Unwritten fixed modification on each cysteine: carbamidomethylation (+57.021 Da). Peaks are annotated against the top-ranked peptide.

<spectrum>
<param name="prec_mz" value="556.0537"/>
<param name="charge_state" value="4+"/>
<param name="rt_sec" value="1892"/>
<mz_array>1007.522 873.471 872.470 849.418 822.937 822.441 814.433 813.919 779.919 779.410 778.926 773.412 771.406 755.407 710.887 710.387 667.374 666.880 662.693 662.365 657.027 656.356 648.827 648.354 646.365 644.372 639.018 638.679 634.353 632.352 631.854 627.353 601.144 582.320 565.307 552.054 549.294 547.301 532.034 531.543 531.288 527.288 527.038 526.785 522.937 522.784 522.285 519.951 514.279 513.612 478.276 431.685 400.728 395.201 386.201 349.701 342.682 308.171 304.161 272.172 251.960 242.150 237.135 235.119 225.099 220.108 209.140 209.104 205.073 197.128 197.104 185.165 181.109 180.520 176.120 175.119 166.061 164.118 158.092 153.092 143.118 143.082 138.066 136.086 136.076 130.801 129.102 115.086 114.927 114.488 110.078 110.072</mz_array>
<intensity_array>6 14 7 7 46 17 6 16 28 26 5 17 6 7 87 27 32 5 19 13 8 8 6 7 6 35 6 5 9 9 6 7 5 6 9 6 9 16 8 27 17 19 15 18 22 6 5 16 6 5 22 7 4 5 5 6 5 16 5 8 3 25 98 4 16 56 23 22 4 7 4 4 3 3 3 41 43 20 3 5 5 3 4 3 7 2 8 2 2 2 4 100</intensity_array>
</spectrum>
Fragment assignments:
  175.12 y1
  304.16 y2
  644.37 y6
  773.41 y7
  1007.52 y9
  582.32 y10^2
  631.85 y11^2
  667.37 y12^2
  710.89 y13^2
  779.41 y14^2
  519.95 y14^3
  822.94 y15^2
  872.47 y16^2
  638.68 y18^3
  662.37 y19^3
  531.29 y20^4
  237.14 b2
  308.17 b3
  478.28 b5
  656.36 b13^2
  158.09 y1-NH3
  386.20 y3-NH3
  627.35 y6-NH3
  755.41 y7-H2O
  813.92 y15-H2O^2
  814.43 y15-NH3^2
  646.37 b7-H2O
  209.14 a2
  181.11 HA-CO internal
  197.10 SH-CO internal
  209.10 HA internal
  225.10 SH internal
  235.12 PH internal
  242.15 AGL internal
  395.20 HSAV internal
  110.07 imm(H)
  531.54 y20^4 M+1
  632.35 y11^2 M+1
  639.02 y18^3 M+1
  662.69 y19^3 M+1
Shortlist: {"VHAGLVSHSAVRPHQ[+0.9840]GALVER": "99%"}
Molecular formula: C96H157N33O28; Calculated mass: 2220.1876 Da; Intensity explained: 62%; Source protein: Transmembrane protease serine 5 (TMPRSS5, Q9H3S3); Species: Homo sapiens; Observed mass: 2220.186 Da; Residues whose order the peaks leave open: G4-L5, G16-V19

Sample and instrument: Organism(s): Homo sapiens. Proteins were proteolysed with trypsin. For these spectra the fragmentation method was HCD.